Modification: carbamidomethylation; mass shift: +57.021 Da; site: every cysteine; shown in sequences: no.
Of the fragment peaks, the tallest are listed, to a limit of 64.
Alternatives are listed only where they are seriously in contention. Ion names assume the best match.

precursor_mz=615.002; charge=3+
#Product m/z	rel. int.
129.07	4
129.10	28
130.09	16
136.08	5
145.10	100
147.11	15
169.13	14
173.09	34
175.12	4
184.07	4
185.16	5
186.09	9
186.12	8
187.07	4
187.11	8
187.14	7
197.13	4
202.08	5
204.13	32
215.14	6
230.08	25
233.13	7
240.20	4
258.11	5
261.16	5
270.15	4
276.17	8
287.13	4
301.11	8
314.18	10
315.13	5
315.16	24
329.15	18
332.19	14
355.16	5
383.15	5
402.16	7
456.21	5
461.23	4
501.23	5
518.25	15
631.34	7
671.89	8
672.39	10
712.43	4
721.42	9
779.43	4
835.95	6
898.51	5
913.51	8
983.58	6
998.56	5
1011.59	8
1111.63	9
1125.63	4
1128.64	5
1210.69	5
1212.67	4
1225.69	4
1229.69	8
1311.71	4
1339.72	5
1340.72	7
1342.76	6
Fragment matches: 147.11 y1 +K, 204.13 y2 +G, 332.19 y3 +Q, 461.23 y4 +E, 518.25 y5 +G, 631.34 y6 +L, 1128.64 y10, 1229.69 y11 +T, 1342.76 y12 +L, 671.89 y12++, 721.42 y13++ +V, 835.95 y15++ +ND, 173.09 b2 +TA, 287.13 b3 +N, 402.16 b4 +D, 501.23 b5 +V, 1212.67 b11, 129.10 y1-H2O, 130.09 y1-NH3, 186.12 y2-H2O, 187.11 y2-NH3, 314.18 y3-H2O, 315.16 y3-NH3, 145.10 a2, 186.09 internal AN, 187.07 internal GE, 187.14 internal LT-CO, 197.13 internal LT-H2O, 202.08 internal ND-CO, 215.14 internal LT, 230.08 internal ND, 258.11 internal EQ, 301.11 internal AND, 315.13 internal GEQ, 329.15 internal NDV, 672.39 y12++ 13C
Peptide candidates:
- TANDVLTIREVLGEQGK, firm, 99%
PTMs: none
Formula: C78H135N23O28
Calculated monoisotopic mass: 1841.9847 Da
Share of listed intensity explained: 75%
Cleavages seen: 12 of 16
Source protein: Pyruvate kinase 1 (CDC19, P00549)
Residues whose order the peaks leave open: T1-A2, I8-V11

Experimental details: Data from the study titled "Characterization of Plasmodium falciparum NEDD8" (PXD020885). The biological source of the sample is Saccharomyces cerevisiae. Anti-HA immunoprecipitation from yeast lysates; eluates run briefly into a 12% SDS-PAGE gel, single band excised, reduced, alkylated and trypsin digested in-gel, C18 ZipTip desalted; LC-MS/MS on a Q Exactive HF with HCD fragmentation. Recorded for this sample: strain: BY4741; material: anti-HA immunoprecipitate of cell lysate; genotype: rub1 deletion expressing HA-tagged yeast Rub1; treatment: anti-HA immunoprecipitation; medium: YPD; extract: in-gel tryptic digest. The protease used was trypsin. Acquisition: HCD on Q Exactive HF.